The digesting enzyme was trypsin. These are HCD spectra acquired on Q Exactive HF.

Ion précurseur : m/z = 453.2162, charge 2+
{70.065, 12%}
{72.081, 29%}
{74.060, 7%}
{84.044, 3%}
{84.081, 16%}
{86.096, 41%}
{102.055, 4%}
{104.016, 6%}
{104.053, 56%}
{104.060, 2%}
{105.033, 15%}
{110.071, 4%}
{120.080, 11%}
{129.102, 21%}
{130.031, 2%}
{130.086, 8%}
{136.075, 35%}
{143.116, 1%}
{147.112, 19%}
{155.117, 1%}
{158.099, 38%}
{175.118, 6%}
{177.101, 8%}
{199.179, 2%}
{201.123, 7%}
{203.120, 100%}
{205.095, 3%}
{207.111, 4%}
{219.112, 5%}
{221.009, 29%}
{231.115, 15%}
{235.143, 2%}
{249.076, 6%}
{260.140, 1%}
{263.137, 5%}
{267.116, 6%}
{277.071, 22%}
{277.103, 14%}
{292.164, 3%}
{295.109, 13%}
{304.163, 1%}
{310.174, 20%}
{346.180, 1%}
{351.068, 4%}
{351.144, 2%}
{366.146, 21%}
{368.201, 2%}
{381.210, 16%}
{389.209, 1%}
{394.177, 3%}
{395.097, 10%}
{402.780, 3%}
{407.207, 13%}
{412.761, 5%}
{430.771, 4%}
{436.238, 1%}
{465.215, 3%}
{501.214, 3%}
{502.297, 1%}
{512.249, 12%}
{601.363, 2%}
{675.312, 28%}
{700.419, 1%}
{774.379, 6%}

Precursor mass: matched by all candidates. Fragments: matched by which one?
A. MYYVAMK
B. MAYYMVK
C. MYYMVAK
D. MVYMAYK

MVYMAYK, option D.

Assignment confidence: 99%
Assigned peaks: y1 (147.112); y2 (310.174); y3 (381.210); y4 (512.249); y5 (675.312); y6 (774.379); b2 (231.115); b3 (394.177); y1-H2O (129.102); y1-NH3 (130.086); y2-H2O (292.164); a2 (203.120); int. VY-CO (235.143); int. VY (263.137); int. YM-CO (267.116); int. YM (295.109); int. YMA (366.146); int. VYMA (465.215); Imm-V (72.081); Imm-K-NH3 (84.081); Imm-M (104.053); Imm-Y (136.075)